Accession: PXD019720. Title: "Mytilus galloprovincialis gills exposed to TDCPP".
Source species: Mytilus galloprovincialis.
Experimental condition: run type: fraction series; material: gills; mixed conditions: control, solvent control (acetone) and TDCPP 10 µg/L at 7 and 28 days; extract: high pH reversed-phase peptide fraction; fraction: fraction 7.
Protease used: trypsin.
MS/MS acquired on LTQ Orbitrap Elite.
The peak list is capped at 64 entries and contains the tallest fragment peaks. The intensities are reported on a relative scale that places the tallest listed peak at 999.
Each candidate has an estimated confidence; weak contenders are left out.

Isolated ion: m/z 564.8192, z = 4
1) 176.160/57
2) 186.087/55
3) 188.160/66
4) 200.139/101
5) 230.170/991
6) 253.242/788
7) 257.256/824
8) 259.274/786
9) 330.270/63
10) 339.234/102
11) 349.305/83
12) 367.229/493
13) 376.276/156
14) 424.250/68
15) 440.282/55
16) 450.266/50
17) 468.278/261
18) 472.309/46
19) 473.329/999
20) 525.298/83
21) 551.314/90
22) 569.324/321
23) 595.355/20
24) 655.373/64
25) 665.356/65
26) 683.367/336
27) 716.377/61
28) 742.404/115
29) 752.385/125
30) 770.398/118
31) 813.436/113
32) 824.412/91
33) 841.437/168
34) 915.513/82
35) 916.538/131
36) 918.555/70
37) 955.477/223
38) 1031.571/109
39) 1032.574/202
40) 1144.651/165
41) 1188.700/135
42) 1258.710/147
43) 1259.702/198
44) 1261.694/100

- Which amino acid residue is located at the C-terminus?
  Lysine [K].

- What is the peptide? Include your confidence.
  1. [+229.1629]-HTTNSANLDENK[+229.1629]PK[+229.1629] (firm)

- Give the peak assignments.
  AN internal 186.087, tag ion 230.170, a1 339.234, b1 367.229, y1 376.276, a2 440.282, b2-18 450.266, b2 468.278, NK[+229.1629] internal 472.309, y2 473.329, y10(3+) 525.298, b3-18 551.314, b3 569.324, a4 655.373, b4-18 665.356, b4 683.367, DENK[+229.1629] internal 716.377, a5 742.404, b5-18 752.385, b5 770.398, a6 813.436, b6-17 824.412, b6 841.437, b7 955.477, y6 1188.700